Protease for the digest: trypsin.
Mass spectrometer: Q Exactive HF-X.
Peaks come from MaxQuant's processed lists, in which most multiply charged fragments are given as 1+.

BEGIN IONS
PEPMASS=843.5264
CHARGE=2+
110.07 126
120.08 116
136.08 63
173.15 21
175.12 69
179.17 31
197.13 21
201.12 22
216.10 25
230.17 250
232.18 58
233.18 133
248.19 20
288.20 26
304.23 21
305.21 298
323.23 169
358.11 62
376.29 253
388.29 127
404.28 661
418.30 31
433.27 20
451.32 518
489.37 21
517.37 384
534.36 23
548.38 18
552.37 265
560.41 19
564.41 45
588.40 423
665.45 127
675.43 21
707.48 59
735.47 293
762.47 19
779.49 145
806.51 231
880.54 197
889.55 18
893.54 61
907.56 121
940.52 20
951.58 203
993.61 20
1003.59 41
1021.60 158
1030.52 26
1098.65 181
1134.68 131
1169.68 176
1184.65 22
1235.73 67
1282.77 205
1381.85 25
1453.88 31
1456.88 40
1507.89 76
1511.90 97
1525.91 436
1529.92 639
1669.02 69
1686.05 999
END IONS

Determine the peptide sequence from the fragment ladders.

For the precursor at m/z 843.5264 in charge state 2+, the neutral mass is 1685.038 Da.

y series, C-terminal end first, starting from the mass of water plus a proton (19.018):
y1 451.32: +432.30 = K(+304.21)
y2 552.37: +101.05 = T
y3 665.45: +113.08 = L/I
y4 779.49: +114.04 = N
y5 880.54: +101.05 = T
y6 951.58: +71.04 = A
y7 1098.65: +147.07 = F
y8 1169.68: +71.03 = A
y9 1282.77: +113.09 = L/I
Mass difference, last y ion to MH+: 403.28 = V with the terminal +304.21

The b ions, taken from the N-terminus, build up from a proton (1.007):
b1 404.28: +403.27 = V with the terminal +304.21
b2 517.37: +113.09 = L/I
b3 588.40: +71.03 = A
b4 735.47: +147.07 = F
b5 806.51: +71.04 = A
b6 907.56: +101.05 = T
b7 1021.60: +114.04 = N
b8 1134.68: +113.08 = L/I
b9 1235.73: +101.05 = T
How far from the last b ion to MH+ minus water? 432.30 = K(+304.21)

The matching sequence is [+304.2071]-VLAFATNLTK[+304.2071], which has a calculated mass of 1685.037 Da. Telling L from I takes more than these masses.

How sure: confident, 99%
What each peak is: immonium F 120.08; int TN 216.10; tag ion 305.21; a(1) 376.29; b(1) 404.28; y(1) 451.32; a(2) 489.37; b(2) 517.37; y(2)-H2O 534.36; y(2) 552.37; a(3) 560.41; b(3) 588.40; y(3) 665.45; a(4) 707.48; b(4) 735.47; y(4)-NH3 762.47; y(4) 779.49; b(5) 806.51; y(5) 880.54; b(6)-H2O 889.55; b(6) 907.56; y(6) 951.58; a(7) 993.61; b(7)-H2O 1003.59; b(7) 1021.60; y(7) 1098.65; b(8) 1134.68; y(8) 1169.68; b(9) 1235.73; y(9) 1282.77; precursor 1686.05